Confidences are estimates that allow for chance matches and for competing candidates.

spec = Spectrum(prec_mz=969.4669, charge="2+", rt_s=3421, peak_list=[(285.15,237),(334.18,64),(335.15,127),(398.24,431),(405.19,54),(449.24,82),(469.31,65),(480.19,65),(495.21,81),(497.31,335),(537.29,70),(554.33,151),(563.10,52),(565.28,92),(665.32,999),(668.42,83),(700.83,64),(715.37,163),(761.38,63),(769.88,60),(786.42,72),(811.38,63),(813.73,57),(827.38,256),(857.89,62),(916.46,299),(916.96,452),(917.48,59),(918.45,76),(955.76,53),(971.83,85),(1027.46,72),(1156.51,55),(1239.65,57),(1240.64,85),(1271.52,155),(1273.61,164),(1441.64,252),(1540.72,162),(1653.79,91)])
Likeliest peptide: [Carbamidomethyl]-VQLVGLDEESSEFIC[Carbamidomethyl]R
Match probability: 0.75
Also possible: something else - 0.25
Observed mass: 1936.919 Da
Peak labels:
mz,ion
398.24,b3
497.31,b4
827.38,y14++
1441.64,y12
285.15,b2
1540.72,y13
1271.52,y10
554.33,b5
335.15,y2
1653.79,y14
1027.46,y8
537.29,b5-NH3
811.38,y6
1156.51,y9

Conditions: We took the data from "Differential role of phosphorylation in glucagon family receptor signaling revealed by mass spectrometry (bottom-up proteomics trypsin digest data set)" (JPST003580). Organism(s): Homo sapiens. Digestion: trypsin.